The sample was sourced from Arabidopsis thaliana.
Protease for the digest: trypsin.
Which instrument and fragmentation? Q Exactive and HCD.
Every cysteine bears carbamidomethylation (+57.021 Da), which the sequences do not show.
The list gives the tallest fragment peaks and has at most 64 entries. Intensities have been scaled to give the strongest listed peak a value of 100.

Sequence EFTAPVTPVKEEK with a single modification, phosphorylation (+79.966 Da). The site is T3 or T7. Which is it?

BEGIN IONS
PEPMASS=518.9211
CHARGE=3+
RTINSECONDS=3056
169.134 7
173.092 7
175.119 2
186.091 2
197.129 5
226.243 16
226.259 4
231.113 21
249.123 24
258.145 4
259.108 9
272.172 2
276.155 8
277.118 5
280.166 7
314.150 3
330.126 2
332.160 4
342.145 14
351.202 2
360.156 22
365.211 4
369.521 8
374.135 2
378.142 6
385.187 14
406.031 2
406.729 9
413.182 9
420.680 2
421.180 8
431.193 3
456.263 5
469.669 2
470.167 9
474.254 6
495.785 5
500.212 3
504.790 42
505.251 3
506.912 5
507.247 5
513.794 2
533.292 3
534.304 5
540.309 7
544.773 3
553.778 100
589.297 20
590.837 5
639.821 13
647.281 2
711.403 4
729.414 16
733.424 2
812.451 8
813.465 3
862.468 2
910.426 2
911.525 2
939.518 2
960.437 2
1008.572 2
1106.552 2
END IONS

T7 is the site: EFTAPVT[Phospho]PVKEEK. When tested against y8²⁺ at 505.251, y9²⁺ at 553.778 and y10²⁺ at 589.297, the placement at T7 holds and the placement at T3 does not.

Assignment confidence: 0.99
Peak assignments: internal PV-CO (169.134); internal TA (173.092); internal PV (197.129); a2 (249.123); y2-H2O (258.145); b2-H2O (259.108); y2 (276.155); b2 (277.118); b3-H2O (360.156); y6²⁺ (365.211); internal PVT[Phospho] (378.142); y7-H3PO4²⁺ (406.729); b4-H2O (431.193); y8-H3PO4²⁺ (456.263); y9-H3PO4²⁺ (504.790); y8²⁺ (505.251); y4 (533.292); y10-H3PO4²⁺ (540.309); y9-H2O²⁺ (544.773); y9²⁺ (553.778); y10²⁺ (589.297); y11-H3PO4²⁺ (590.837); y11²⁺ (639.821); y6-H2O (711.403); y6 (729.414); y7-H3PO4 (812.451); y7 (910.426); y8-H3PO4 (911.525); y9-H3PO4 (1008.572); y9 (1106.552)